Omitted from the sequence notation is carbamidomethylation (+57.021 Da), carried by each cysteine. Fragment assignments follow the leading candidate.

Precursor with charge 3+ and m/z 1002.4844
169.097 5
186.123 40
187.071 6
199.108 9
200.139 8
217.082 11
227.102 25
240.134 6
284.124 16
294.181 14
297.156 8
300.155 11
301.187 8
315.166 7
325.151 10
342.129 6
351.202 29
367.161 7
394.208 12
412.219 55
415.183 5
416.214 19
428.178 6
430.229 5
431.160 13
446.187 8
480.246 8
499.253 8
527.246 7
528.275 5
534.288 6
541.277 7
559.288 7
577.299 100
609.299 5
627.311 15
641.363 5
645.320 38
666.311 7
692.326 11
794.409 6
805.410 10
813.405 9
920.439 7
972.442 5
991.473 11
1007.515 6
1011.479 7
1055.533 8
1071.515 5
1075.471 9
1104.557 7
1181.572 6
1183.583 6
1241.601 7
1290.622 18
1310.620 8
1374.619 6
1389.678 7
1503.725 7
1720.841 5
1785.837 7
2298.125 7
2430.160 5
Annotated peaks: int PA (169.097), int GK (186.123), int GE (187.071), int PE-CO (199.108), b2 (200.139), int TD (217.082), int PE (227.102), int PEG (284.124), y2 (294.181), int QPA (297.156), int LGE (300.155), b3 (301.187), int GEK (315.166), int DPE (342.129), y3 (351.202), int PEGK (412.219), int DLGE (415.183), b4 (416.214), int PAM[Oxidation]D (431.160), int TDTQ (446.187), y4 (480.246), b5-H2O (499.253), y5-H2O (559.288), y5 (577.299), b6-H2O (627.311), b6 (645.320), y6 (692.326), y7 (805.410), b8 (813.405), y8 (920.439), y9 (991.473), b10-CH4SO (1011.479), b10 (1075.471), y10 (1104.557), b12-CH4SO (1181.572), y12 (1290.622), b13-CH4SO (1310.620), b13 (1374.619), y13 (1389.678), y14 (1503.725)
Likeliest peptide: KATDTQPAM[Oxidation]DLGEKNVGELADLDPEGKF
Certainty: very strong
Modifications: oxidation on M9 | Chemical formula: C128H205N33O48S | Calculated monoisotopic mass: 3004.4335 Da | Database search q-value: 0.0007 | Source protein: Probable arginine kinase ZC434.8 (ZC434.8, Q27535) | Species: Caenorhabditis elegans | Order not fixed by the main ion series: K1-A2, T5-Q6, P7-A8, M9-D10, L11-E13, G17-E18, K27-F28

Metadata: Taxon: Caenorhabditis elegans. Recorded for this sample: strain: syp-4::ha(ie29); gfp::cosa-1(meIs8); genotype: HA-tagged SYP-4, GFP-tagged COSA-1; material: meiotic nuclei from germline; time: young adult (48 hours after L1); medium: peptone-enriched nematode growth medium with E. coli OP50; treatment: bait: anti-HA antibody (SYP-4::HA); extract: anti-HA immunoprecipitation, in-gel digestion. The proteins underwent chymotrypsin digestion.